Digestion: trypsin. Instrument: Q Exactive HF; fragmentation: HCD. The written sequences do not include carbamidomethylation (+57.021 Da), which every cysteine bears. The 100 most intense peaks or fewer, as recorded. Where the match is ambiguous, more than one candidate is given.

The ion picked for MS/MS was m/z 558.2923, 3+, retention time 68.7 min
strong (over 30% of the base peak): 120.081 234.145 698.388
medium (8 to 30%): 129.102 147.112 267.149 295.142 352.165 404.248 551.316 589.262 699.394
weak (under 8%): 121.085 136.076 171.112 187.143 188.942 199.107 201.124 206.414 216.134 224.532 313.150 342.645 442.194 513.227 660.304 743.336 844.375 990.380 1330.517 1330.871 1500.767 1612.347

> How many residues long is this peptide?
It contains 15 residues.

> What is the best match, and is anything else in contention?
FPTNEATTLFFGISK
ID confidence: 99%
Lower-ranked matches: none found

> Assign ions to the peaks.
ion	m/z
imm. F	120.081
y6	698.388
y2	234.145
y5	551.316
y4	404.248
internal FFG	352.165
internal FF-CO	267.149
y1-H2O	129.102
internal FF	295.142
y6 13C	699.394
y1	147.112
b5	589.262
y2-H2O	216.134
b7-H2O	743.336
internal PTNE	442.194
internal PTNEA	513.227
imm. F 13C	121.085
internal GI	171.112
internal IS	201.124
b8-H2O	844.375
internal PT	199.107
b6	660.304
internal PTN	313.150

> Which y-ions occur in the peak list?
y1, y2, y4, y5 and y6.

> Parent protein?
Coatomer subunit gamma (SMACR_05435, A0A8S8ZPL8), residues 56 to 70.